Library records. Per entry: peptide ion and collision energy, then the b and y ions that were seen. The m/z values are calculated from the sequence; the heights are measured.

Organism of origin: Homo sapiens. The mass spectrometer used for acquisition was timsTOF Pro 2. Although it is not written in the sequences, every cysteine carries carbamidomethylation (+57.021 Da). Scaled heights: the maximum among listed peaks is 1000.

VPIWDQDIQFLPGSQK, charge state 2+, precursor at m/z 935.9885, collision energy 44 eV
310.213 103 (b3) / 419.225 443 (y4) / 496.292 324 (b4) / 516.278 1000 (y5) / 611.319 172 (b5)
629.362 344 (y6) / 739.377 252 (b6) / 776.430 233 (y7) / 854.404 210 (b7) / 904.489 214 (y8)
967.488 34 (b8) / 1017.573 290 (y9) / 1095.547 164 (b9) / 1132.600 221 (y10) / 1242.615 275 (b10)
1260.658 160 (y11) / 1355.699 137 (b11) / 1375.685 332 (y12) / 1509.774 176 (b13) / 1561.765 122 (y13)

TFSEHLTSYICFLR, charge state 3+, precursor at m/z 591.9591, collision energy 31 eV
298.155 1000 (y4++) / 595.302 655 (y4) / 708.386 647 (y5) / 715.341 445 (b6) / 958.482 227 (y7)
1066.484 395 (b9) / 1172.613 756 (y9)

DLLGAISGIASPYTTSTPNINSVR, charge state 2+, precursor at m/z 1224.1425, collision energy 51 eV
583.345 909 (b6) / 799.442 841 (y7) / 840.483 1000 (b9) / 998.552 534 (b11) / 1088.569 455 (y10)
1536.765 818 (y14)

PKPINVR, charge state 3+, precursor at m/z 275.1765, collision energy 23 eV
226.155 645 (b2) / 274.187 504 (y2) / 388.230 1000 (y3) / 501.314 682 (y4) / 598.367 726 (y5)

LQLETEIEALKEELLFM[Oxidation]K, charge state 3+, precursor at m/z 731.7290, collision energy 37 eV
242.150 36 (b2) / 294.148 104 (y2) / 334.196 72 (y5++) / 355.234 77 (b3) / 441.217 130 (y3)
463.239 4 (y7++) / 484.277 47 (b4) / 527.286 43 (y8++) / 554.301 66 (y4) / 583.828 23 (y9++)
585.324 23 (b5) / 619.347 60 (y10++) / 667.385 65 (y5) / 683.868 69 (y11++) / 699.380 24 (b12++)
714.367 23 (b6) / 740.410 71 (y12++) / 763.901 47 (b13++) / 796.427 62 (y6) / 804.931 27 (y13++)
820.443 46 (b14++) / 827.451 31 (b7) / 855.455 254 (y14++) / 919.976 351 (y15++) / 925.470 100 (y7)
950.519 31 (b16++) / 956.494 32 (b8) / 976.518 1000 (y16++) / 1024.037 37 (b17++) / 1027.531 59 (b9)
1040.548 59 (y17++) / 1053.565 86 (y8) / 1140.615 52 (b10) / 1166.649 67 (y9) / 1237.686 50 (y10)
1366.729 56 (y11) / 1479.813 9 (y12) / 1526.795 18 (b13) / 1608.855 44 (y13)

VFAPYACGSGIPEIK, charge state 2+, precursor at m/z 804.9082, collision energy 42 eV
247.144 326 (b2) / 318.181 193 (b3) / 389.239 541 (y3) / 486.292 819 (y4) / 578.297 281 (b5)
599.376 199 (y5) / 649.334 27 (b6) / 656.398 133 (y6) / 743.430 269 (y7) / 800.451 1000 (y8)
809.365 236 (b7) / 866.387 106 (b8) / 953.419 187 (b9) / 960.482 208 (y9) / 1010.440 178 (b10)
1031.519 190 (y10) / 1123.524 166 (b11) / 1194.582 375 (y11) / 1220.577 178 (b12) / 1291.635 272 (y12)
1349.620 118 (b13) / 1509.741 224 (y14)

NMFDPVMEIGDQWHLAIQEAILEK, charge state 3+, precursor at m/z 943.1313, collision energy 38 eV
246.091 231 (b2) / 393.159 166 (b3) / 502.324 332 (y4) / 508.186 1000 (b4) / 605.239 673 (b5)
632.867 437 (y11++) / 704.307 191 (b6) / 725.906 462 (y12++) / 789.936 382 (y13++) / 830.462 367 (y7)
835.348 221 (b7) / 847.449 442 (y14++) / 875.960 387 (y15++) / 932.502 513 (y16++) / 942.924 387 (b16++)
964.390 618 (b8) / 1062.543 407 (y18++) / 1077.474 377 (b9) / 1112.078 256 (y19++) / 1127.667 307 (y10)
1160.604 794 (y20++) / 1218.117 442 (y21++) / 1291.652 462 (y22++)

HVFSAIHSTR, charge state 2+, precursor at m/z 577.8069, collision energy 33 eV
237.135 199 (b2) / 276.167 254 (y2) / 363.199 178 (y3) / 384.203 66 (b3) / 471.235 139 (b4)
500.258 148 (y4) / 542.272 332 (b5) / 613.342 214 (y5) / 684.379 184 (y6) / 771.411 236 (y7)
792.415 30 (b7) / 918.479 1000 (y8) / 1017.548 269 (y9)

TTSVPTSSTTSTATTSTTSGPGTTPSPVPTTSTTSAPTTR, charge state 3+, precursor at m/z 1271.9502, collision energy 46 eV
389.203 156 (b4) / 474.267 875 (y4) / 545.304 648 (y5) / 587.304 289 (b6) / 610.810 1000 (y12++)
632.336 516 (y6) / 674.336 70 (b7) / 708.870 891 (y14++) / 733.384 148 (y7) / 761.368 461 (b8)
851.436 992 (y17++) / 862.415 570 (b9) / 963.463 398 (b10) / 978.997 758 (y20++) / 1007.508 789 (y21++)
1022.511 711 (y10) / 1050.495 227 (b11) / 1051.024 609 (y22++) / 1101.548 492 (y23++) / 1195.588 586 (y25++)
1220.612 578 (y12) / 1222.580 203 (b13) / 1332.154 531 (y28++) / 1424.675 211 (b15)

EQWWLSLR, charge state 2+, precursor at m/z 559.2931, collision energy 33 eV
258.108 221 (b2) / 288.203 155 (y2) / 375.235 323 (y3) / 444.188 265 (b3) / 488.319 148 (y4)
630.267 102 (b4) / 674.398 291 (y5) / 860.478 1000 (y6) / 988.536 201 (y7)

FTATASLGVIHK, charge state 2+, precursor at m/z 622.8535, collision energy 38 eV
249.123 202 (b2) / 284.172 330 (y2) / 397.256 813 (y3) / 421.208 266 (b4) / 496.324 67 (y4)
553.346 639 (y5) / 666.430 196 (y6) / 753.462 1000 (y7) / 824.499 758 (y8) / 925.547 590 (y9)
996.584 890 (y10) / 1097.631 293 (y11) / 1098.594 239 (b11)

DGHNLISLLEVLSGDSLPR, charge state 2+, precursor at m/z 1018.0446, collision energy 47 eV
272.172 621 (y2) / 310.115 129 (b3) / 385.256 151 (y3) / 424.158 453 (b4) / 472.288 341 (y4)
537.242 450 (b5) / 587.315 270 (y5) / 644.336 302 (y6) / 650.326 1000 (b6) / 731.368 225 (y7)
737.358 257 (b7) / 844.452 434 (y8) / 850.442 113 (b8) / 943.521 318 (y9) / 963.526 318 (b9)
1072.563 331 (y10) / 1092.568 206 (b10) / 1185.647 264 (y11) / 1191.637 232 (b11) / 1298.731 125 (y12)
1304.721 77 (b12) / 1385.763 138 (y13) / 1498.848 71 (y14) / 1611.932 187 (y15)